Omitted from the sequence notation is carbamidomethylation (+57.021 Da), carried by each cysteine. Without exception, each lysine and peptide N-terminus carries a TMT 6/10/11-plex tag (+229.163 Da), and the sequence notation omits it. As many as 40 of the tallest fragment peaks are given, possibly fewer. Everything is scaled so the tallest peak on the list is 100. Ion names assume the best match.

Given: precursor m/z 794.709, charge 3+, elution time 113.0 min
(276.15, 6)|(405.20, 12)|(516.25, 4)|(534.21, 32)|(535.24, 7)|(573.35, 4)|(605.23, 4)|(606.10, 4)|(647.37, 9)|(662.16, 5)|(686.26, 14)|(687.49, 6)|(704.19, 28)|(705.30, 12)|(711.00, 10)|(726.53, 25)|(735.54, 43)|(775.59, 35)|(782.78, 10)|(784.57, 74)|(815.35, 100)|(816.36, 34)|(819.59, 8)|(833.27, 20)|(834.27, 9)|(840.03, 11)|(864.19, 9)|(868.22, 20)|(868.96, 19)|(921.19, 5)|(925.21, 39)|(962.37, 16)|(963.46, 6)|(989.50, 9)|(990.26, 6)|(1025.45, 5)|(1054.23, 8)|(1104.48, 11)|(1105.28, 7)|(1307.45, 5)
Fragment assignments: 276.15 (y(2)), 405.20 (y(3)), 534.21 (y(4)), 647.37 (y(5)), 704.19 (y(6)), 833.27 (y(7)), 962.37 (y(8)), 784.57 (y(13)++), 573.35 (b(3)), 815.35 (b(5)), 1025.45 (b(7)), 1307.45 (b(9)), 711.00 (b(10)++), 775.59 (b(11)++), 868.22 (b(13)++), 925.21 (b(14)++), 989.50 (b(15)++), 1054.23 (b(16)++), 1104.48 (b(17)++), 516.25 (y(4)-H2O), 605.23 (b(9)-H3PO4++), 662.16 (b(10)-H3PO4++), 726.53 (b(11)-H3PO4++), 819.59 (b(13)-H3PO4++), 686.26 (b(4) or y(6)-H2O), 735.54 (y(13)-H3PO4++ or y(12)++), 840.03 (b(12)++ or y(14)-H2O++), 535.24 (y(4) 13C), 705.30 (y(6) 13C), 816.36 (b(5) 13C), 834.27 (y(7) 13C), 963.46 (y(8) 13C)
Rank 1: DLDLEPLS(ph)DLEEGLEETR
Posterior probability: 99%
Intensity explained: 90%
Backbone bonds with an ion: 12 of 17
Species: Homo sapiens
Order taken from the database: D1-D3, L4-E5, P6-L7, S8-D9

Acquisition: Sample organism: Homo sapiens. The sample: strain: HEK293T; material: cells; extract: phosphopeptide enrichment (Fe-NTA); fraction: 2. Enzyme: trypsin. The measurements used Orbitrap Fusion Lumos as the mass spectrometer and CID for fragmentation. The fragment scans are low resolution (about ±0.5 m/z).